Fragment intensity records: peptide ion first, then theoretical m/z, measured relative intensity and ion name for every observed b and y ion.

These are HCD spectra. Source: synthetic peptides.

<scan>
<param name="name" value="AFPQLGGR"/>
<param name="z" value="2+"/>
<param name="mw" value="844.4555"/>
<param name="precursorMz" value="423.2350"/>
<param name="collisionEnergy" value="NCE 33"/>
<m_z>175.119 219.113 232.140 265.656 289.162 314.182 402.246 530.305 557.308 627.357 774.426</m_z>
<int>297 69 15 12 213 432 699 465 16 1000 7</int>
<annotation>"y1" "b2" "y2" "y5++" "y3" "y6++" "y4" "y5" "b5" "y6" "y7"</annotation>
</scan>

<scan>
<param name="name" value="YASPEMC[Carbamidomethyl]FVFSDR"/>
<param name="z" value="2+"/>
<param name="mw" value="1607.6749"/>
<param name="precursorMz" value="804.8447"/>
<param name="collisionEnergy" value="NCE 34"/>
<m_z>175.119 235.108 290.146 322.140 377.178 524.246 531.231 623.315 644.278 679.276 687.794 770.383 930.414 1061.454 1190.497 1287.550 1374.582 1445.619</m_z>
<int>460 578 38 125 216 483 19 288 308 42 44 494 809 1000 505 858 329 75</int>
<annotation>"y1" "b2" "y2" "b3" "y3" "y4" "y8++" "y5" "y10++" "b6" "y11++" "y6" "y7" "y8" "y9" "y10" "y11" "y12"</annotation>
</scan>

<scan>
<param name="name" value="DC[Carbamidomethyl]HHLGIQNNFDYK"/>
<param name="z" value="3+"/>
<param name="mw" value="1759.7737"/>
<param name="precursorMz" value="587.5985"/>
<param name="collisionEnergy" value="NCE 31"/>
<m_z>147.113 275.595 276.065 310.176 332.137 360.648 413.124 417.190 425.203 464.712 481.219 538.241 550.183 572.271 595.262 663.267 668.796 674.836 686.314 720.288 726.310 743.365 800.357 823.381 833.372 928.416 961.431 1098.521 1211.605 1348.664</m_z>
<int>556 44 94 1000 146 522 141 155 112 32 224 185 372 194 103 171 21 24 191 680 135 183 506 11 173 143 108 36 12 4</int>
<annotation>"y1" "b4++" "b2" "y2" "b5++" "b6++" "b3" "b7++" "y3" "y7++" "b8++" "b9++" "b4" "y4" "b10++" "b5" "b11++" "y11++" "y5" "b6" "b12++" "y12++" "y6" "y13++" "b7" "y7" "b8" "y9" "y10" "y11"</annotation>
</scan>

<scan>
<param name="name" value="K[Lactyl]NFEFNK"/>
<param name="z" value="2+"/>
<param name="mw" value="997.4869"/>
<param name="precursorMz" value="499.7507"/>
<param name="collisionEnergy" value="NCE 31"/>
<m_z>147.113 261.156 315.166 408.224 426.698 462.235 537.267 591.277 684.335 738.346 798.378 852.389</m_z>
<int>843 541 803 502 8 312 379 147 1000 72 507 7</int>
<annotation>"y1" "y2" "b2" "y3" "b6++" "b3" "y4" "b4" "y5" "b5" "y6" "b6"</annotation>
</scan>

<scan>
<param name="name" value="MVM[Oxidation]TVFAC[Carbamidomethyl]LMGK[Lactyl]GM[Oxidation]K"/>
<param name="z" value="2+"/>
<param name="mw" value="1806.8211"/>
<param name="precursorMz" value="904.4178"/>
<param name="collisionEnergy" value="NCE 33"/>
<m_z>147.113 231.116 351.170 378.152 479.199 551.286 608.307 739.348 852.432 1069.488</m_z>
<int>475 750 453 1000 604 187 752 653 234 715</int>
<annotation>"y1" "b2" "y3" "b3" "b4" "y4" "y5" "y6" "y7" "b9"</annotation>
</scan>

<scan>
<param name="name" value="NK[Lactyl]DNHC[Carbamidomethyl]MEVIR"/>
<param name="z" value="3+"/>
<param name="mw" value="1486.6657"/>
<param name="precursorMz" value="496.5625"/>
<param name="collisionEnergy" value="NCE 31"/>
<m_z>175.119 194.139 258.661 288.203 315.166 341.151 387.271 430.193 472.726 516.314 544.236 647.354 681.295 807.385</m_z>
<int>1000 82 12 409 442 48 439 45 44 561 17 672 88 38</int>
<annotation>"y1" "y3++" "y4++" "y2" "b2" "b5++" "y3" "b3" "y7++" "y4" "b4" "y5" "b5" "y6"</annotation>
</scan>

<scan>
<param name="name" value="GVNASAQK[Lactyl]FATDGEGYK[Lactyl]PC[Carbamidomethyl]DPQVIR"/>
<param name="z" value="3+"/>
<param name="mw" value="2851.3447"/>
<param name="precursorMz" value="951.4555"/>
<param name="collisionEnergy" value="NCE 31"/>
<m_z>136.074 157.097 175.119 271.140 288.203 342.177 387.271 429.209 488.248 500.246 515.330 612.383 628.305 727.410 753.347 828.421 887.440 903.920 934.937 975.489 1046.526 1147.574 1262.601 1319.623 1404.694 1448.665 1505.687 1590.758 1668.750</m_z>
<int>382 222 392 124 139 62 37 6 20 36 15 1000 105 182 40 214 8 111 16 72 57 19 25 4 12 8 8 42 21</int>
<annotation>"immonium Y" "b2" "y1" "b3" "y2" "b4" "y3" "b5" "b9++" "b6" "y4" "y5" "b7" "y6" "b15++" "b8" "y7" "y15++" "b17++" "b9" "b10" "b11" "b12" "b13" "y11" "b14" "b15" "y13" "b16"</annotation>
</scan>

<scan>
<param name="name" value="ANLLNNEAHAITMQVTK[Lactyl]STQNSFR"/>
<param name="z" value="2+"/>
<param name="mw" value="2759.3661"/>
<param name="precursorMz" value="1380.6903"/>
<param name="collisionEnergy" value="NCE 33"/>
<m_z>175.119 186.087 299.171 752.369 839.401 840.421 961.494 977.480 1039.517 1048.517 1140.564 1161.601 1239.633 1367.691 1498.732 1599.780 1712.864 1783.901 1921.980</m_z>
<int>348 1000 776 377 504 458 376 626 356 646 678 439 246 327 288 839 421 359 343</int>
<annotation>"y1" "b2" "b3" "y6" "y7" "b8" "b17++" "b9" "y8" "b10" "y9" "b11" "y10" "y11" "y12" "y13" "y14" "y15" "b17"</annotation>
</scan>

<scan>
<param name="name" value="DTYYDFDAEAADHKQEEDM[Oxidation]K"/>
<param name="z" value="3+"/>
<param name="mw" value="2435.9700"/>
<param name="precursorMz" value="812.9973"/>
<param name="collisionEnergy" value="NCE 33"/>
<m_z>147.113 217.082 294.148 334.134 380.145 409.175 659.291 667.260 723.812 759.330 795.319 816.844 890.378 923.414 947.892 1029.423 1060.473 1110.955 1175.500 1246.537 1317.574</m_z>
<int>342 723 967 474 245 213 245 165 224 391 156 294 677 343 1000 975 464 333 343 344 226</int>
<annotation>"y1" "b2" "y2" "y5++" "b3" "y3" "y11++" "y5" "y12++" "y13++" "y6" "y14++" "y15++" "y7" "y16++" "y17++" "y8" "y18++" "y9" "y10" "y11"</annotation>
</scan>

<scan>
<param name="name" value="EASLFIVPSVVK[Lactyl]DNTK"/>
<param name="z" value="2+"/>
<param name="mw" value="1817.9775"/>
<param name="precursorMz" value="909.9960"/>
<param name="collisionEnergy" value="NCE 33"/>
<m_z>147.113 201.087 288.119 362.203 401.203 477.230 548.271 661.356 677.346 776.415 962.515 1059.568 1158.636 1271.721 1418.789</m_z>
<int>111 79 99 57 63 89 89 40 159 77 30 1000 303 204 110</int>
<annotation>"y1" "b2" "b3" "y3" "b4" "y4" "b5" "b6" "y5" "y6" "y8" "y9" "y10" "y11" "y12"</annotation>
</scan>

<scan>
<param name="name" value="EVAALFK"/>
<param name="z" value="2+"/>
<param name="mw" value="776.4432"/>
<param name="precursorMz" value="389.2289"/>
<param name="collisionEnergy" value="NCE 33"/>
<m_z>147.113 229.118 294.181 371.193 407.265 631.345</m_z>
<int>1000 9 945 35 250 22</int>
<annotation>"y1" "b2" "y2" "b4" "y3" "b6"</annotation>
</scan>

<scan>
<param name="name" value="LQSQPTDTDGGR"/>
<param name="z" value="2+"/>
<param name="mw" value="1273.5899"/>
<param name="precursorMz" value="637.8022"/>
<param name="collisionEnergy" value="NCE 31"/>
<m_z>175.119 232.140 242.150 289.162 329.182 361.159 404.189 409.686 457.241 505.237 581.260 620.263 655.341 721.311 770.368 818.364 871.416 946.422 1033.454 1100.485</m_z>
<int>177 8 630 202 131 1 37 115 36 128 18 243 2 26 49 1000 1 50 611 1</int>
<annotation>"y1" "y2" "b2" "y3" "b3" "y7++" "y4" "y8++" "b4" "y5" "y11++" "y6" "b6" "y7" "b7" "y8" "b8" "y9" "y10" "b11"</annotation>
</scan>

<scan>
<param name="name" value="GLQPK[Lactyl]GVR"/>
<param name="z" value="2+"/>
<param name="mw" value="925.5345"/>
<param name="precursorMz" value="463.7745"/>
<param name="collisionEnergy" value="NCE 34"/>
<m_z>171.113 175.119 266.166 274.187 299.171 314.692 331.209 531.325 628.378 756.436</m_z>
<int>136 93 14 12 27 115 145 71 1000 157</int>
<annotation>"b2" "y1" "y4++" "y2" "b3" "y5++" "y3" "y4" "y5" "y6"</annotation>
</scan>